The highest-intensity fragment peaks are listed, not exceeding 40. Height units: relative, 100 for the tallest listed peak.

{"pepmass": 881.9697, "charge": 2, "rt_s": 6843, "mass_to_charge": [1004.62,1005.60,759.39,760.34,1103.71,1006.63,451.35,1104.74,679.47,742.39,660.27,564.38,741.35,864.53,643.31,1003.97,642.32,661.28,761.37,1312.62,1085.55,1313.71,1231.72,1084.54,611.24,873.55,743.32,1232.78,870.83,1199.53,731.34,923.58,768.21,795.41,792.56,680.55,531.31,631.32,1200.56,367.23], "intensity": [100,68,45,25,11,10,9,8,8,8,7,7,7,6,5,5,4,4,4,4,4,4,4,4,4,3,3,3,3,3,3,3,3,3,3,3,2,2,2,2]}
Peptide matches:
1. VEGDMQVPDLDIK(+304.21) [firm, 99%]
Elemental formula: C70[13C]7H128N16[15N]2O26S | Mass error: +6.0 ppm | Matched intensity: 85% | Bonds covered: 7 of 12 | Protein's organism: Homo sapiens | Order taken from the database: V1-M5, P8-D9
Peak assignments: 451.35: y_1 +K(+304.21), 564.38: y_2 +I, 679.47: y_3 +D, 792.56: y_4 +L, 1004.62: y_6 +PD, 1103.71: y_7 +V, 1231.72: y_8 +Q, 660.27: b_6, 759.39: b_7 +V, 1084.54: b_10 +PDL, 1199.53: b_11 +D, 1312.62: b_12 +I, 642.32: b_6-H2O, 643.31: b_6-NH3, 741.35: b_7-H2O, 742.39: b_7-NH3, 731.34: a_7, 680.55: y_3 isotope, 743.32: b_7-NH3 isotope, 760.34: b_7 isotope, 1005.60: y_6 isotope, 1104.74: y_7 isotope, 1200.56: b_11 isotope, 1232.78: y_8 isotope, 1313.71: b_12 isotope

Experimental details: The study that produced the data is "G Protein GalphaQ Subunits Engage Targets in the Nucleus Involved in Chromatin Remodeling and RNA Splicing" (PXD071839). The specimen is from Homo sapiens. Proteins were proteolysed with trypsin. Mass spectrometer Orbitrap Fusion, fragmentation CID. Low-resolution MS/MS; allow 0.5 m/z on fragment masses.